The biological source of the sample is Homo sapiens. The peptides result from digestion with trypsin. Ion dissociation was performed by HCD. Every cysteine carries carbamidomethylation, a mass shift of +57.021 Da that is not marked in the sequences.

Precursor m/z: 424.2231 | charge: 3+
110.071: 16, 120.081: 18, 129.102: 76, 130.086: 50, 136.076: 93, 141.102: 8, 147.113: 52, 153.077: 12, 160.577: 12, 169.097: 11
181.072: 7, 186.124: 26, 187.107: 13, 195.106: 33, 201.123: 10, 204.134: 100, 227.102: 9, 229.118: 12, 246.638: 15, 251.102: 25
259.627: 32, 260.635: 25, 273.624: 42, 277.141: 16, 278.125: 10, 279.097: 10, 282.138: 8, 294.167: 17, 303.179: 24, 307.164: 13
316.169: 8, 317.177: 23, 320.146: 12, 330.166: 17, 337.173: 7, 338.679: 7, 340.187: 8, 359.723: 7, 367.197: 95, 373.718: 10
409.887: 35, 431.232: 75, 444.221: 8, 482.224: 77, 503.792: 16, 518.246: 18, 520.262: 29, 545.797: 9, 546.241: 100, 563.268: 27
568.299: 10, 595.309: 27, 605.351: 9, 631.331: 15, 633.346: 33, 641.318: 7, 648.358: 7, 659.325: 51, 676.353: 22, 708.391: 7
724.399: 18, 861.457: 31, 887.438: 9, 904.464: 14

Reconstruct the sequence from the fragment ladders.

The uncharged mass of the precursor at m/z 424.2231 (3+) is 1269.647 Da.

y ions, from the C-terminus, starting at water plus a proton (19.018):
y1 147.113: +128.095 = K
y2 204.134: +57.021 = G
y3 367.197: +163.063 = Y
y4 482.224: +115.027 = D
y5 595.309: +113.085 = L/I
y6 708.391: +113.082 = L/I
Step from the final y ion to the whole peptide (MH+): 562.26 = residues left unassigned

We read the b series from the N-terminus, starting from a proton (1.007):
b1 181.072: +180.065 = H with the terminal +43.01
b2 337.173: +156.101 = R
b4 563.268: +226.095 = maybe E + P; order not shown
b5 676.353: +113.085 = L/I
b7 904.464: +228.111 = maybe D + L/I, or E + V, or M + P; order not shown
The gap from the last b ion to the whole peptide (MH+, less water) is 348.18, which corresponds to residues left unassigned

That gives [Carbamyl]-HR[gap 226.095]LLDYGK; these steps do not settle the rest. L stands for leucine or isoleucine, which have the same mass.

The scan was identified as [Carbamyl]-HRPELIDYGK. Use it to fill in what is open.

226.095 = PE (calculated 226.095)
The peptide's calculated mass is 1269.647 Da.

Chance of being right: 99%
Annotation: imm(H) = 110.071; y_1-H2O = 129.102; y_1-NH3 = 130.086; imm(Y) = 136.076; y_1 = 147.113; a_1 = 153.077; b_2-NH3^2+ = 160.577; b_1 = 181.072; y_2-H2O = 186.124; y_2-NH3 = 187.107; int(ID-CO) = 201.123; y_2 = 204.134; int(PE) = 227.102; int(ID) = 229.118; int(DY-CO) = 251.102; b_4-NH3^2+ = 273.624; int(DY) = 279.097; b_4^2+ = 282.138; b_2-NH3 = 320.146; b_5-NH3^2+ = 330.166; b_2 = 337.173; b_5^2+ = 338.679; int(PEL) = 340.187; y_3 = 367.197; b_7-NH3^2+ = 444.221; y_4 = 482.224; y_9^2+ = 545.797; b_4-NH3 = 546.241; b_4 = 563.268; int(PELID) = 568.299; y_5 = 595.309; a_5 = 648.358; b_5-NH3 = 659.325; b_5 = 676.353; y_6 = 708.391; b_7-NH3 = 887.438; b_7 = 904.464